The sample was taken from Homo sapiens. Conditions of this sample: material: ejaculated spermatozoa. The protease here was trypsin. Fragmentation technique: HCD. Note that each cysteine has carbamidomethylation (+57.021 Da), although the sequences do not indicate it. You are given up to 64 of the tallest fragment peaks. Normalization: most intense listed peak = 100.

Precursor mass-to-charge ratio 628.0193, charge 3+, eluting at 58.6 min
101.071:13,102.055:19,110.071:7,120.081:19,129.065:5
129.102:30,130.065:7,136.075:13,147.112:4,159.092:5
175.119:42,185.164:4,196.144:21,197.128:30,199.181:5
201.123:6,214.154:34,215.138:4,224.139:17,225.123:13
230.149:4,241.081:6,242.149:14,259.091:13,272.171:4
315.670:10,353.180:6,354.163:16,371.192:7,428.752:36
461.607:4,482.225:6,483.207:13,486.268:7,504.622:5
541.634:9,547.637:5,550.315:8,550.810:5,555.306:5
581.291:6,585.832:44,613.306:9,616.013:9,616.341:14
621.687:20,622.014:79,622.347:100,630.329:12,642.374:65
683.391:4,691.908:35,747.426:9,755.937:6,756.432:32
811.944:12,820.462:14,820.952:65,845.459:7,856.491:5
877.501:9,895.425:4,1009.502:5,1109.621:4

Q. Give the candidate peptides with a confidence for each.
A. QLEQ(deam)VIAKDLLPSRDR
P(correct): 0.99

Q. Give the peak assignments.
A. 175.119 y1, 630.329 y5, 315.670 y5^2, 856.491 y7, 428.752 y7^2, 486.268 y8^2, 550.315 y9^2, 585.832 y10^2, 642.374 y11^2, 691.908 y12^2, 756.432 y13^2, 504.622 y13^3, 820.952 y14^2, 547.637 y14^3, 877.501 y15^2, 242.149 b2, 371.192 b3, 613.306 y5-17, 683.391 y12-17^2, 747.426 y13-18^2, 811.944 y14-18^2, 224.139 b2-18, 225.123 b2-17, 353.180 b3-18, 354.163 b3-17, 482.225 b4-18, 483.207 b4-17, 581.291 b5-18, 845.459 b15-18^2, 101.071 a1, 214.154 a2, 622.014 p-18^3, 622.347 p-17^3, 241.081 internal-EQ(deam)-18, 259.091 internal-EQ(deam), 102.055 Imm-E